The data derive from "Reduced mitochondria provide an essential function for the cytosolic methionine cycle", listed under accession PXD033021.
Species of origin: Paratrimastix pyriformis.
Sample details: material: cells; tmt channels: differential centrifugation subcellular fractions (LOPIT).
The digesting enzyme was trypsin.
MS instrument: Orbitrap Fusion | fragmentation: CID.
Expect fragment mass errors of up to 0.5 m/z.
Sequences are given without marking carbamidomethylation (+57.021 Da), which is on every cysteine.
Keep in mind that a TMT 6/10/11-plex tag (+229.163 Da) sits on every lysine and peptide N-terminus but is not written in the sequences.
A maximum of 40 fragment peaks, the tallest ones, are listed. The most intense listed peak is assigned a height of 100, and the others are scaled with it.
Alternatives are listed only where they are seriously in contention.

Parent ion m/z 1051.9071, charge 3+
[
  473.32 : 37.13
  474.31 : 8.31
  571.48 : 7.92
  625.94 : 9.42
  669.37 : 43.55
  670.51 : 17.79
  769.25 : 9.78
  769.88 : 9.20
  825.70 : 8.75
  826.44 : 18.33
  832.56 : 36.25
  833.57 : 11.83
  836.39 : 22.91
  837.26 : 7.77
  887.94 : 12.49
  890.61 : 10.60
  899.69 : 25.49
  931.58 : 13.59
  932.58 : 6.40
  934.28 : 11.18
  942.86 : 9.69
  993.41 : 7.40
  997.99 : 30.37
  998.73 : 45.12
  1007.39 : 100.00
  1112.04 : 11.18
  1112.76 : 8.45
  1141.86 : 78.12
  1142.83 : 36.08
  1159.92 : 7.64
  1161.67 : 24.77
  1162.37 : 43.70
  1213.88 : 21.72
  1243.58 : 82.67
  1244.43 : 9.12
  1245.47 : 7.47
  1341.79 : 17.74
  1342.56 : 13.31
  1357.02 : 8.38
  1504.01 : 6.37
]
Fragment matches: y2+ at 473.32, y4+ at 669.37, y5+ at 832.56, y6+ at 931.58, y8+ at 1141.86, y8++ at 571.48, y10+ at 1357.02, y11+ at 1504.01, y19++ at 1159.92, b5+ at 836.39, b9++ at 625.94, b12++ at 769.25, b13++ at 825.70, b14++ at 899.69, b15++ at 942.86, b16++ at 1007.39, b18++ at 1112.04, b19++ at 1161.67, b20++ at 1243.58, b14-H2O++ at 890.61, b16-H2O++ at 997.99, y2+ M+1 at 474.31, y4+ M+1 at 670.51, y5+ M+1 at 833.57, b5+ M+1 at 837.26, y6+ M+1 at 932.58, y8+ M+1 at 1142.83
Shortlist:
1. NHQQVPGMEMVGIFSQPIVYPVPK	near certain
Mods: only the fixed ones
Molecular formula: C139[13C]8H231N33[15N]2O37S2
Calculated monoisotopic mass: 3152.6921 Da
Precursor error: +2.3 ppm
Explained intensity: 75%
Bond coverage: 11 of 23
From protein: Fascin-like domain-containing protein (PAPYR_8497, A0ABQ8UF56)
Residues: 348-371
Order taken from the database: N1-V5, P6-E9, M10-G12, P17-I18, P21-V22, P23-K24